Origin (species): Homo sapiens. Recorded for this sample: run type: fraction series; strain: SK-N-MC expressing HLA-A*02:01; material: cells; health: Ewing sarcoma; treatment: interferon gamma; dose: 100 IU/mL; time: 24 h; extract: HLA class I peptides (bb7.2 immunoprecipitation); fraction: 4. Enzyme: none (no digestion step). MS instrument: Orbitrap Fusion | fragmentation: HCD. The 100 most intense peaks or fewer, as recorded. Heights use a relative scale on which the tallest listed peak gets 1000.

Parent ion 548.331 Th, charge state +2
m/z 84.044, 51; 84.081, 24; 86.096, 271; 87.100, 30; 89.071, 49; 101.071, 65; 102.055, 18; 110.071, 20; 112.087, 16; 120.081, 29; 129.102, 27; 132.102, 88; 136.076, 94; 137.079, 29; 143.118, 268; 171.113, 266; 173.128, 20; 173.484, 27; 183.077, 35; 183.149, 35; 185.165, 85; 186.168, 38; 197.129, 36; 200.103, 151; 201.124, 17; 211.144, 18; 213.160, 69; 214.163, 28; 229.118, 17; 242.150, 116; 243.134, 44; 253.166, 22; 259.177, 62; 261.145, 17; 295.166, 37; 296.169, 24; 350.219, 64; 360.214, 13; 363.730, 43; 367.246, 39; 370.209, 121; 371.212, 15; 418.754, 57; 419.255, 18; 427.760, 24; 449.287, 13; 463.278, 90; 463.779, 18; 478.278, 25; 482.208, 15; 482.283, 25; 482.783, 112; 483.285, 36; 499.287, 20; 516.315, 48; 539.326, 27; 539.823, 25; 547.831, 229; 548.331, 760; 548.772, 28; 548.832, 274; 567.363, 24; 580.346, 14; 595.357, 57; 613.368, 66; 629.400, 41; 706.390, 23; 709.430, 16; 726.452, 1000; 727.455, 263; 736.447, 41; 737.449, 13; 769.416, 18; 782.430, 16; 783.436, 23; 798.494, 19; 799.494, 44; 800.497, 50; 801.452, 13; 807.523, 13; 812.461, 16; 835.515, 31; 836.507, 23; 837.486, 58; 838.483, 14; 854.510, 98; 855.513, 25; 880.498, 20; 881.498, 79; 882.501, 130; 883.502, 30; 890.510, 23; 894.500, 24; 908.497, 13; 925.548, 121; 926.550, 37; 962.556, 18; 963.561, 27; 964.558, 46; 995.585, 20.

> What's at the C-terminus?
Leucine or isoleucine (L/I).

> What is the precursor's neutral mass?
M = (m/z − 1.00728) × 2 = 1094.647 Da.

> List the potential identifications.
GLAQPLRVEL (0.99)

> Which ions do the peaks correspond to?
84.044 is Imm-E-H2O, 86.096 is Imm-L/I, 87.100 is Imm-L/I 13C, 101.071 is Imm-Q, 102.055 is Imm-E, 112.087 is Imm-R-NH3, 132.102 is y1, 143.118 is a2, 171.113 is b2, 183.149 is int PL-CO, 200.103 is int AQ, 201.124 is int VE-CO, 211.144 is int PL, 229.118 is int VE, 242.150 is b3, 243.134 is y2-H2O, 261.145 is y2, 360.214 is y3, 363.730 is y6++, 367.246 is int PLR, 370.209 is b4, 371.212 is b4 13C, 418.754 is y7-H2O++, 419.255 is y7-H2O++ 13C, 427.760 is y7++, 463.278 is y8++, 463.779 is y8++ 13C, 482.783 is b9++, 483.285 is b9++ 13C, 499.287 is y4-NH3, 516.315 is y4, 539.326 is prec-H2O++, 539.823 is prec-H2O++ 13C, 548.331 is prec++, 548.832 is prec++ 13C, 580.346 is b6, 595.357 is int PLRVE, 629.400 is y5, 709.430 is y6-NH3, 726.452 is y6, 727.455 is y6 13C, 736.447 is b7, 737.449 is b7 13C, 807.523 is a8, 835.515 is b8, 836.507 is y7-H2O, 837.486 is y7-NH3, 838.483 is y7-NH3 13C, 854.510 is y7, 855.513 is y7 13C, 925.548 is y8, 926.550 is y8 13C, 964.558 is b9

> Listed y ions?
y1, y2, y3, y4, y5, y6, y7 and y8.

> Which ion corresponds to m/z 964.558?
m/z 964.558 is labelled b9, which refers to the first 9 residues (GLAQPLRVE), charge 1+.

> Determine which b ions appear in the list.
b2, b3, b4, b6, b7, b8 and b9.

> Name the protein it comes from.
IgG receptor FcRn large subunit p51 (FCGRT, P55899), residues 281 to 290.